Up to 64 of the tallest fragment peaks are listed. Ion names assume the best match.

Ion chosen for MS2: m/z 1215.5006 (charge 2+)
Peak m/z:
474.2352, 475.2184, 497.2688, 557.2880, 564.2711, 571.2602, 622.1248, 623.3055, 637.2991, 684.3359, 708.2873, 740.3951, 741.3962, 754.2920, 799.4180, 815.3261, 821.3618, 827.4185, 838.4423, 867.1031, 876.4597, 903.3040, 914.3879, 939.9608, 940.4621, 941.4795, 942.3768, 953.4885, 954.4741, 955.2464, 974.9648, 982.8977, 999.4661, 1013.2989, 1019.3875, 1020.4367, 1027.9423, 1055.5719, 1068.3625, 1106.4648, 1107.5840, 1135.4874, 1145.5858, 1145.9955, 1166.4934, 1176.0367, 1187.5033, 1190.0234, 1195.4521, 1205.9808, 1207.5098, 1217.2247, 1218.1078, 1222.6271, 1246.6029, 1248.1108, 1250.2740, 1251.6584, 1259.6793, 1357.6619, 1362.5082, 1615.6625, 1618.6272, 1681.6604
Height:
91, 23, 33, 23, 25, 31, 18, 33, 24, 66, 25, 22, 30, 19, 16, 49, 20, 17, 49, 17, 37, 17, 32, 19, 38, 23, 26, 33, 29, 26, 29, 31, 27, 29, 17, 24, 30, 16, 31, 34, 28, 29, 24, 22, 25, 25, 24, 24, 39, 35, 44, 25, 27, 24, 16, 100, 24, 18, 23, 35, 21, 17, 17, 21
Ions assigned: y8+ = 942.3768, y14+ = 1615.6625, b6+ = 571.2602, b8+ +ED = 815.3261, y10-H2O+ = 1166.4934
Suggested sequence: GGGVHYEDAC(pam)GELEFGDDETMK
Reliability: tentative, 60%
Other possibilities: none in contention

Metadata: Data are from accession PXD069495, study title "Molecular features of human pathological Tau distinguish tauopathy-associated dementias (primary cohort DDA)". Material from Homo sapiens was analysed. Sample details: material: cerebral cortex; clinical group: chronic traumatic encephalopathy; extract: sarkosyl-insoluble fraction. Cleaved with trypsin. Note that the instrument was timsTOF Pro.